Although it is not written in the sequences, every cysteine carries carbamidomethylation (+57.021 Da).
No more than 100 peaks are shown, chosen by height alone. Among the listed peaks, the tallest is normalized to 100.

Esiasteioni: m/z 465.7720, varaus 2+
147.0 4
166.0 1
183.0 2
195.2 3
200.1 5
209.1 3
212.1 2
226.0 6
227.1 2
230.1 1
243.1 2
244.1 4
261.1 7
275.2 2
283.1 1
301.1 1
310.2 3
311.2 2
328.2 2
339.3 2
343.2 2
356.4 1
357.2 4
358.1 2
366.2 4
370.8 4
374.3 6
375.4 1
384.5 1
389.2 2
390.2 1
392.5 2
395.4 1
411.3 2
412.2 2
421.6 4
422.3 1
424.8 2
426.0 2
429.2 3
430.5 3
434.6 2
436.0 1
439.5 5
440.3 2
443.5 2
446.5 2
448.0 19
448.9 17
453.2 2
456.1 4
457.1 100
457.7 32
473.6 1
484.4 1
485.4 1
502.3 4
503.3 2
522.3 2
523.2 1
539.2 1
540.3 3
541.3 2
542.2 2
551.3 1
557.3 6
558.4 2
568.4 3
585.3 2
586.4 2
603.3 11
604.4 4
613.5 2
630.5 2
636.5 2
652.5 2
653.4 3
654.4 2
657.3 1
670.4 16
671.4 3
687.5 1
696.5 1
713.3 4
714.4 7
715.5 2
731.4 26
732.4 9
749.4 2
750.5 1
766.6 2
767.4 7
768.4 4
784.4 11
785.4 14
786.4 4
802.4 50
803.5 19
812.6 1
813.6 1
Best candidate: KAQTQLNK, 0.99
Mods: none | Matched intensity: 72% | Backbone bonds with an ion: 7 of 7 | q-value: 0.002 | Measured neutral mass: 929.529 Da | Residues the ladder does not order: none
Peak labels: 147.0 y1, 200.1 b2, 244.1 y2-NH3, 261.1 y2, 310.2 b3-H2O, 328.2 b3, 366.2 y6^2, 374.3 y3, 375.4 y3 iso1, 412.2 b4-NH3, 429.2 b4, 457.1 p-H2O^2, 457.7 p-NH3^2, 502.3 y4, 503.3 y4 iso1, 540.3 b5-NH3, 541.3 b5-NH3 iso1, 557.3 b5, 558.4 b5 iso1, 585.3 y5-H2O, 603.3 y5, 604.4 y5 iso1, 652.5 b6-H2O, 653.4 b6-NH3, 654.4 b6-NH3 iso1, 670.4 b6, 671.4 b6 iso1, 713.3 y6-H2O, 714.4 y6-NH3, 715.5 y6-NH3 iso1, 731.4 y6, 732.4 y6 iso1, 767.4 b7-NH3, 768.4 b7-NH3 iso1, 784.4 b7, 785.4 y7-NH3, 786.4 y7-NH3 iso1, 802.4 y7, 803.5 y7 iso1

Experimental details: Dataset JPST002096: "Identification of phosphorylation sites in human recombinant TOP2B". Sample species: Homo sapiens. The study asks how ERK1 and ERK2 regulate TOP2B during immediate early gene transcription. Recombinant deubiquitinated human TOP2B purified from HEK293 cells was phosphorylated in vitro by ERK1 or ERK2 forms, or given kinase storage buffer only, and the TOP2B gel band was analysed to map phosphorylation sites. The sample: strain: HEK293 (protein source); material: recombinant deubiquitinated TOP2B protein, gel band; method: nano C18 LC-MS/MS, LTQ-Orbitrap Velos Pro, CID top-10. Cleavage enzyme: trypsin. Fragmentation | CID. MS2 resolution: low (0.5 m/z tolerance).